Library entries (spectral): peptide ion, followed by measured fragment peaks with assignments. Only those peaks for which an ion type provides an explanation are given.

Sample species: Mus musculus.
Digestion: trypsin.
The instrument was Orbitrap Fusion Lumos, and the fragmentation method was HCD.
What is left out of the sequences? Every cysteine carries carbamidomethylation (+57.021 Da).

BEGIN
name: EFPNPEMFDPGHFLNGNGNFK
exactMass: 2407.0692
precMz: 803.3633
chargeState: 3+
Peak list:
651.326;1.000 = y12++
1301.631;0.977 = y12+
212.103;0.917 = internal-PN
960.939;0.866 = y17++
620.241;0.627 = internal-PEMFD
249.123;0.542 = a2+
1010.501;0.454 = y9+
120.080;0.369 = immonium F
227.103;0.332 = internal-PE
863.431;0.311 = y8+
993.471;0.303 = y9-NH3+
184.108;0.272 = internal-PN-CO
750.352;0.272 = y7+
847.892;0.261 = y15++
129.102;0.249 = y1-H2O+
358.145;0.223 = internal-PEM
1284.604;0.208 = y12-NH3+
574.288;0.203 = y10++
636.311;0.182 = y6+
199.108;0.176 = internal-PE-CO
1416.666;0.173 = y13+
912.420;0.169 = y16++
782.368;0.144 = y14++
642.815;0.140 = y12-NH3++
952.432;0.133 = y17-NH3++
147.112;0.132 = y1+
277.120;0.130 = b2+
294.181;0.126 = y2+
708.839;0.123 = y13++
1147.559;0.121 = y10+
465.246;0.121 = y4+
1204.590;0.114 = y11+
439.209;0.104 = internal-PGHF
1066.481;0.102 = y19++
438.202;0.100 = internal-PNPE
1563.724;0.095 = y14+
733.334;0.095 = y7-NH3+
1017.958;0.085 = y18++
259.105;0.085 = b2-H2O+
716.308;0.082 = internal-PNPEMF
951.947;0.078 = y17-H2O++
394.143;0.078 = internal-MFD
END
How sure: 99%